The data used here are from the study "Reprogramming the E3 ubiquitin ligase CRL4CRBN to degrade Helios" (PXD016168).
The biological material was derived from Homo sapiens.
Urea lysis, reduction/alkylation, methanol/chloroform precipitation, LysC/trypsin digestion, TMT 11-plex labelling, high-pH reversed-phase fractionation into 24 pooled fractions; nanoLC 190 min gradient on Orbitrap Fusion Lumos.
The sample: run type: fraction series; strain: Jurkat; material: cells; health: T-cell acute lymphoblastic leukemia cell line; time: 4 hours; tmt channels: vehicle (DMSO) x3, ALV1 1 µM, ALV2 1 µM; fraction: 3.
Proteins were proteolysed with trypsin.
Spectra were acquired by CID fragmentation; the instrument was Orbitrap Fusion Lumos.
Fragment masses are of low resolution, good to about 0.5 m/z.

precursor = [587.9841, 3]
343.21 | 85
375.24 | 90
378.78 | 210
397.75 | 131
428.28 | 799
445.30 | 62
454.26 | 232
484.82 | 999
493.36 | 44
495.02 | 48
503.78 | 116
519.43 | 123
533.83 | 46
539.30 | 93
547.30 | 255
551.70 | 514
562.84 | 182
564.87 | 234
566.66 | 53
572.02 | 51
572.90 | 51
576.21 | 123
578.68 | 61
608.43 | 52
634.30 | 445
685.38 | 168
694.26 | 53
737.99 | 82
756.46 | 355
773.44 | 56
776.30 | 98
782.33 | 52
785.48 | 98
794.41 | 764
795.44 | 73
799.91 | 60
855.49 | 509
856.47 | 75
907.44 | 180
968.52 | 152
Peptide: [TMT6plex]-ENLVAVLC[Carbamidomethyl]SN[Deamidated]GSIR (90%)
Molecular formula: C71[13C]4H129N20[15N]O25S
Calculated monoisotopic mass: 1760.9294 Da
Share of listed intensity explained: 79%
Cleavages seen: 8 of 13
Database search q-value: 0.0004
Taxon: Homo sapiens
Neutral mass: 1760.930 Da
Identified fragments:
b4 2+: 343.21
y3: 375.24
b5 2+: 378.78
y7 2+: 397.75
b6 2+: 428.28
y8 2+: 454.26
b7 2+: 484.82
y9 2+: 503.78
y10 2+: 539.30
y5: 547.30
b8 2+: 564.87
b9 2+: 608.43
y6: 634.30
b4: 685.38
b12 2+: 737.99
b5: 756.46
y7-H2O: 776.30
b13-H2O 2+: 785.48
y7 or b13 2+: 794.41
b6: 855.49
b6 isotope: 856.47
y8: 907.44
b7: 968.52